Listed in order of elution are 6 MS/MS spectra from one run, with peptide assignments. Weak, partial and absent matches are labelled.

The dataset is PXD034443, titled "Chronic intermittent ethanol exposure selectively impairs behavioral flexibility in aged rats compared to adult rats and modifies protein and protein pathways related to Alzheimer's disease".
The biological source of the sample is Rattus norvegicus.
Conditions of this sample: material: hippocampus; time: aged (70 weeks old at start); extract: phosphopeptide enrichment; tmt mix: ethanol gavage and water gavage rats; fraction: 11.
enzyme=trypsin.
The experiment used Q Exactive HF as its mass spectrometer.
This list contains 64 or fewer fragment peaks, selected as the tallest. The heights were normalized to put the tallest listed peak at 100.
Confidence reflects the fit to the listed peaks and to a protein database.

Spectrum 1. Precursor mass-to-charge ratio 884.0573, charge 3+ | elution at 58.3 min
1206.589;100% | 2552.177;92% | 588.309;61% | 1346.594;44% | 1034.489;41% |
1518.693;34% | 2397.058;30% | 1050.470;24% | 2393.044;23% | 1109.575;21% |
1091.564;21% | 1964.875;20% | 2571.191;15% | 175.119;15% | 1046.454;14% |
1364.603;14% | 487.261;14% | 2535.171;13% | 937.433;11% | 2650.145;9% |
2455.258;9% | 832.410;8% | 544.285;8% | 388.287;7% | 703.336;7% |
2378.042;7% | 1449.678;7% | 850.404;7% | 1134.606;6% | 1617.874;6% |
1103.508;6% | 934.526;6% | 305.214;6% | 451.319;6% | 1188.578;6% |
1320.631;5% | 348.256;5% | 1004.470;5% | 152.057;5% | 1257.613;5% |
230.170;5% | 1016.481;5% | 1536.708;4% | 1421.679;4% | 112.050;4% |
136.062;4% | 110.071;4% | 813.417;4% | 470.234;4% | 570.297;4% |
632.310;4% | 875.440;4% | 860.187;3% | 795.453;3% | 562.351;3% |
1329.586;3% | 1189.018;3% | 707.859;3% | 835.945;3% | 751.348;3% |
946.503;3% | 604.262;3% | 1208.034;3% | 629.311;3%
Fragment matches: 175.12: y(1); 487.26: y(4); 588.31: y(5); 703.34: y(6); 850.40: y(7); 937.43: y(8); 1034.49: y(9); 1091.56: b(7); 1206.59: b(8); 632.31: b(9)++; 1320.63: b(10); 1449.68: b(11); 470.23: y(4)-NH3; 570.30: y(5)-H2O; 1016.48: y(9)-H2O; 1103.51: y(10)-H3PO4; 1346.59: y(13)-H3PO4; 832.41: b(5)-NH3; 1188.58: b(8)-H2O; 1518.69: b(12)-H3PO4; 1964.88: b(16)-H3PO4; 1421.68: a(11); 2650.15: p; 305.21: intact tag
Interpretation: [TMTpro]-ERDSGLEDGGES[Phospho]PSFDTPSQR, confident
PTMs: a TMTpro tag on the N-terminus and phosphorylation on S12; Molecular formula: C99[13C]7H166N29[15N]2O46P; Mass error: -0.6 ppm; Bonds covered: 12 of 20

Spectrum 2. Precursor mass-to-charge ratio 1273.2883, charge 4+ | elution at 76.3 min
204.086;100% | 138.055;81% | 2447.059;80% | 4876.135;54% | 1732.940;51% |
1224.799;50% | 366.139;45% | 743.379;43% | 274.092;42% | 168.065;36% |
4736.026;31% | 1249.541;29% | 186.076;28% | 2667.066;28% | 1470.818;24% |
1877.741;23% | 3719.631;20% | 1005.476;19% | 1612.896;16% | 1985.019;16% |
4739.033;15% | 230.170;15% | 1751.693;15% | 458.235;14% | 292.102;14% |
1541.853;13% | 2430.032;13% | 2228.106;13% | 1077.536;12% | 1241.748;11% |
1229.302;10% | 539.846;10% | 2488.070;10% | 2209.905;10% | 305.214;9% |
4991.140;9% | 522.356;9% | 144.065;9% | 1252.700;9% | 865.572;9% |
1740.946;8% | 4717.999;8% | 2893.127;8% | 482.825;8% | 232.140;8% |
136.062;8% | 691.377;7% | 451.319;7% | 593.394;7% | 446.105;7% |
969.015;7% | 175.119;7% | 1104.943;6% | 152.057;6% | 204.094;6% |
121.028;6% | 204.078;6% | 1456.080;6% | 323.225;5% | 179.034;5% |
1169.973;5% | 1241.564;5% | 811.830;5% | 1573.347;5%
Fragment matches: 175.12: y(1); 232.14: y(2); 458.24: y(4); 743.38: y(6); 1005.48: y(8); 1249.54: y(10); 811.83: y(13)++; 1751.69: y(14); 865.57: b(2); 482.83: b(3)++; 539.85: b(4)++; 1241.75: b(5); 1470.82: b(7); 1541.85: b(8); 1612.90: b(9); 1740.95: b(10); 1985.02: b(12); 2228.11: b(14); 1877.74: y(16)-H3PO4; 305.21: intact tag
Interpretation: [TMTpro]-K[TMTpro]QVNYNDAAQEDQDNQS[Phospho]EYSVGS[Phospho]EEEDEDFDERPEGR, tentative; alternatively [TMTpro]-K[TMTpro]QVNYNDAAQEDQDNQSEYS[Phospho]VGS[Phospho]EEEDEDFDERPEGR, doubtful; alternatively [TMTpro]-K[TMTpro]QVNYNDAAQEDQDNQSEY[Phospho]SVGS[Phospho]EEEDEDFDERPEGR, doubtful

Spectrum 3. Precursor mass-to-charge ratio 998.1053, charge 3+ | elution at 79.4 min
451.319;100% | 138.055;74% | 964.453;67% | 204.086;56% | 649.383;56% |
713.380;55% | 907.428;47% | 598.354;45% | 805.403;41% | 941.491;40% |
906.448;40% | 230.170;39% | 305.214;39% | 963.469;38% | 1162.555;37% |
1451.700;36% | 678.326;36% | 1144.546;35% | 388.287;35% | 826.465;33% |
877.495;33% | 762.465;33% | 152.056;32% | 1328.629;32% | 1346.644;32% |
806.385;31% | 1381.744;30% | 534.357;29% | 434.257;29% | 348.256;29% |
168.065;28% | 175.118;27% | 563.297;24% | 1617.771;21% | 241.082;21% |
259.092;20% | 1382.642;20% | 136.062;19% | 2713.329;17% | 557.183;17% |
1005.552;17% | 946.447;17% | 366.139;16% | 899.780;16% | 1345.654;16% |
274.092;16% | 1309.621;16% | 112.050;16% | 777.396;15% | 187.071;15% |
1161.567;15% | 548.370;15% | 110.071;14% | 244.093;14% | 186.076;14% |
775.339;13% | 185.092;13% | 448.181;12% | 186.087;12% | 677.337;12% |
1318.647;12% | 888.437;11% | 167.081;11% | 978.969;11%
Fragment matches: 451.32: y(1); 598.35: y(2); 713.38: y(3); 826.47: y(4); 941.49: y(5); 775.34: y(10)++; 434.26: b(1); 563.30: b(2); 677.34: b(3); 805.40: b(4); 906.45: b(5); 963.47: b(6); 1161.57: b(8); 534.36: y(2)-CH4SO; 649.38: y(3)-CH4SO; 762.47: y(4)-CH4SO; 877.50: y(5)-CH4SO; 1005.55: y(6)-CH4SO; 1451.70: y(10)-H3PO4; 888.44: b(5)-H2O; 946.45: b(6)-NH3; 1144.55: b(8)-NH3; 1345.65: b(10)-H3PO4; 305.21: intact tag
Interpretation: [TMTpro]-EENQTGPTTT[Phospho]PS[Phospho]DTQDLDM[Oxidation]K[TMTpro], tentative; alternatively [TMTpro]-EENQTGPTTT[Phospho]PSDT[Phospho]QDLDM[Oxidation]K[TMTpro], doubtful; alternatively [TMTpro]-EENQTGPTT[Phospho]TPS[Phospho]DTQDLDM[Oxidation]K[TMTpro], doubtful

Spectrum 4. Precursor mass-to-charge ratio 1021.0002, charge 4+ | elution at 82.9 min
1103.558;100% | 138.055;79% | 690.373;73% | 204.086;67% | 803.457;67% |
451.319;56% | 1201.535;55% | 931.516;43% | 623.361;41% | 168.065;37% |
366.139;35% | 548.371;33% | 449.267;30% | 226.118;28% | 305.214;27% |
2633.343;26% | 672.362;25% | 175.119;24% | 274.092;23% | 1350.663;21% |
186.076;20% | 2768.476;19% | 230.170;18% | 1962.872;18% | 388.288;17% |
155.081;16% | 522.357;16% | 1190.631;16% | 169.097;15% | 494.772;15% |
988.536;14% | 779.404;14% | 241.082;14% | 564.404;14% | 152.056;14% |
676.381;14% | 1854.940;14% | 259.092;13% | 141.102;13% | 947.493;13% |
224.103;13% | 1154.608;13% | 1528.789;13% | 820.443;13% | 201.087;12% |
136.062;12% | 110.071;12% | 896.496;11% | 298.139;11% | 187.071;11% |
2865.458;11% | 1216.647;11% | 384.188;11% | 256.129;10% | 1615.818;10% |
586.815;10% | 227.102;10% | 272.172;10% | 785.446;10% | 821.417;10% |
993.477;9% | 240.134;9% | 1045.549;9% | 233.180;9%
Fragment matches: 175.12: y(1); 623.36: y(5); 1201.54: y(10); 449.27: b(2); 690.37: b(5); 803.46: b(6); 931.52: b(7); 988.54: b(8); 1190.63: b(10); 1350.66: b(11); 820.44: y(7)-H3PO4; 1103.56: y(10)-H3PO4; 1216.65: y(11)-H3PO4; 1528.79: y(14)-H3PO4; 1615.82: y(15)-H3PO4; 1854.94: y(18)-H3PO4; 2633.34: y(26)-H3PO4; 672.36: b(5)-H2O; 785.45: b(6)-H2O; 141.10: int(PA-CO); 155.08: int(PG); 169.10: int(PA); 187.07: int(AD); 226.12: int(PQ); 240.13: int(PAA); 256.13: int(PGT); 384.19: int(PGTQ); 110.07: Imm-H; 305.21: intact tag
Interpretation: [TMTpro]-GSPGSIQGTTC[Carbamidomethyl]PGTQLGPQPAASPSQLPADQS[Phospho]PHTLR, fairly confident
PTMs: a TMTpro tag on the N-terminus, carbamidomethylation on C11 and phosphorylation on S32; Molecular formula: C163[13C]7H276N49[15N]2O61PS; Mass error: +0.5 ppm; Bonds covered: 10 of 36

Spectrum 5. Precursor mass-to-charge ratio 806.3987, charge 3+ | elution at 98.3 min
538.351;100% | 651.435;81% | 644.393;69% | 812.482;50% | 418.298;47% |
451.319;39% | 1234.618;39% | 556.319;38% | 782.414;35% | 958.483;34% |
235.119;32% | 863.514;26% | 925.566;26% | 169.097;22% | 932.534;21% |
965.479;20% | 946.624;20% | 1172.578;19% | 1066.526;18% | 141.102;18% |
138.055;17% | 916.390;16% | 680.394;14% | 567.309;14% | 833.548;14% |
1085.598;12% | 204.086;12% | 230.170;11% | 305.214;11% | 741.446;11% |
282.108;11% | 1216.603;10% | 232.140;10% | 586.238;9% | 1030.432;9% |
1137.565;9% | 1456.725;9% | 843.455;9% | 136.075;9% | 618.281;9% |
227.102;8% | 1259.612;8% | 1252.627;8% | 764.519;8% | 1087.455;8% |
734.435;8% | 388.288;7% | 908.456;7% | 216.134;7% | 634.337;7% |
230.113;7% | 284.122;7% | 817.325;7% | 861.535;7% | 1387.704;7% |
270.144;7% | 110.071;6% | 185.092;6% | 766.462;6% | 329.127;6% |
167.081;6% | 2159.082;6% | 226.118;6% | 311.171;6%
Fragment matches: 232.14: y(2); 556.32: y(6); 782.41: y(8); 418.30: b(1); 644.39: b(3); 741.45: b(4); 812.48: b(5); 925.57: b(6); 1085.60: b(7); 908.46: y(10)-H3PO4; 965.48: y(11)-H3PO4; 1066.53: y(12)-H3PO4; 1137.57: y(13)-H3PO4; 1234.62: y(14)-H3PO4; 226.12: int(PGA); 230.11: int(ATG); 270.14: int(PAT); 284.12: int(EPG); 329.13: int(C[Carbamidomethyl]PA); 305.21: intact tag
Interpretation: [TMTpro]-LPEPALC[Carbamidomethyl]PATGGS[Phospho]PEPGAVGR, confident
PTMs: a TMTpro tag on the N-terminus, carbamidomethylation on C7 and phosphorylation on S13; Molecular formula: C95[13C]7H167N26[15N]2O35PS; Mass error: -1.6 ppm; Bonds covered: 9 of 20

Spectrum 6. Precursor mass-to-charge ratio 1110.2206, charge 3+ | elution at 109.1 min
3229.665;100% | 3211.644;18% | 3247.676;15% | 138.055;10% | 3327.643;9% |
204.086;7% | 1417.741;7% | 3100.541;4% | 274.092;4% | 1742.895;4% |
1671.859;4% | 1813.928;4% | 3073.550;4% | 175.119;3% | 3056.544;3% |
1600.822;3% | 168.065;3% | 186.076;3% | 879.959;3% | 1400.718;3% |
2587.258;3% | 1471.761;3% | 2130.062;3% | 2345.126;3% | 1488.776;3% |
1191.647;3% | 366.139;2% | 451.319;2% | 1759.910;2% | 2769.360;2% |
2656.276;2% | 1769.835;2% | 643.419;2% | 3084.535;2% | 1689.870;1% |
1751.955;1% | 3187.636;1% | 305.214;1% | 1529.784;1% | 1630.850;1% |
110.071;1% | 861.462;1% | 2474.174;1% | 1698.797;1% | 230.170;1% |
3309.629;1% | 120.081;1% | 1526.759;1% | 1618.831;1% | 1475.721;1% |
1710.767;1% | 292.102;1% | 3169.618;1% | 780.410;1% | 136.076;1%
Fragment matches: 175.12: y(1); 1191.65: y(10); 1417.74: y(12); 1488.78: y(13); 780.41: y(14)++; 1630.85: y(15); 879.96: y(17)++; 2130.06: y(21); 1698.80: b(13); 1769.84: b(14); 1400.72: y(12)-NH3; 1471.76: y(13)-NH3; 643.42: b(3)-H3PO4; 1529.78: b(12)-H3PO4; 1600.82: b(13)-H3PO4; 1671.86: b(14)-H3PO4; 1742.90: b(15)-H3PO4; 1813.93: b(16)-H3PO4; 3056.54: b(27)-H3PO4; 120.08: Imm-F; 305.21: intact tag
Interpretation: [TMTpro]-RLS[Phospho]LESEGANEGAAAAPELSALEEAFRR, tentative; alternatively [TMTpro]-RLSLES[Phospho]EGANEGAAAAPELSALEEAFRR, doubtful